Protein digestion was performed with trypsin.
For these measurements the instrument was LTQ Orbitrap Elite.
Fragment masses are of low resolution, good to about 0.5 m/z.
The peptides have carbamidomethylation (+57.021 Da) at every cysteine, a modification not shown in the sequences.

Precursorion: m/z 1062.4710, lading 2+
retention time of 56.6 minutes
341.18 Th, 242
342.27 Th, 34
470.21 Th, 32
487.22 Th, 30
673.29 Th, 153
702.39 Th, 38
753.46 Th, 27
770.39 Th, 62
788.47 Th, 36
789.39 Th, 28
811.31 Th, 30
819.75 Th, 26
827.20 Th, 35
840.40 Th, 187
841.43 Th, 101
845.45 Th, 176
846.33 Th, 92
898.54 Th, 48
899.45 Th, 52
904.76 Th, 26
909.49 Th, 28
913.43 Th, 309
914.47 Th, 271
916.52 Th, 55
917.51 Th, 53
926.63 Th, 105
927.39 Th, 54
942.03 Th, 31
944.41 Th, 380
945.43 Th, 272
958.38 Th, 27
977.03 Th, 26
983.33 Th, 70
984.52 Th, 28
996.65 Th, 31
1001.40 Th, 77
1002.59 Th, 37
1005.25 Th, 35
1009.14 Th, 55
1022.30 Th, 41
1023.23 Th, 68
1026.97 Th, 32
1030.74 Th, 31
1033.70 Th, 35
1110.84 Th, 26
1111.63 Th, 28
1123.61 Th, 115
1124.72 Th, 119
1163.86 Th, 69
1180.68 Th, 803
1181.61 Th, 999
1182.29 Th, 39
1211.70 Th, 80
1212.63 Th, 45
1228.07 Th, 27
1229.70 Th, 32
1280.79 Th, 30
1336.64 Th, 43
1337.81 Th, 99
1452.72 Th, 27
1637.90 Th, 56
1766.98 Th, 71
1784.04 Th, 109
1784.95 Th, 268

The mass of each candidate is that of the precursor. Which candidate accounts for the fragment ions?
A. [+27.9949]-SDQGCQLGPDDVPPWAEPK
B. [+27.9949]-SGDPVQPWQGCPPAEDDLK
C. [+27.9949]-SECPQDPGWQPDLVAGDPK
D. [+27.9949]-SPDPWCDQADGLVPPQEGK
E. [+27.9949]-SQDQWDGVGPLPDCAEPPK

E ([+27.9949]-SQDQWDGVGPLPDCAEPPK). The counts of b and y ions that match are 1 for A, 4 for B, 4 for C, 3 for D and 18 for E.

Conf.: very likely
Not ruled out: S[+27.9949]QDQWDGVGPLPDCAEPPK [long shot]
Peak annotations under the best match:
y3 or b3-H2O	341.18
b4	487.22
b5	673.29
b6-H2O	770.39
b6	788.47
b7-H2O	827.20
b7	845.45
b7 M+1	846.33
y8	913.43
a8	916.52
b8-H2O	926.63
b8	944.41
b8 M+1	945.43
b9-H2O	983.33
b9	1001.40
b9 M+1	1002.59
y18²⁺	1005.25
y10	1123.61
y11	1180.68
b11	1211.70
b11 M+1	1212.63
y13	1336.64
b16	1784.04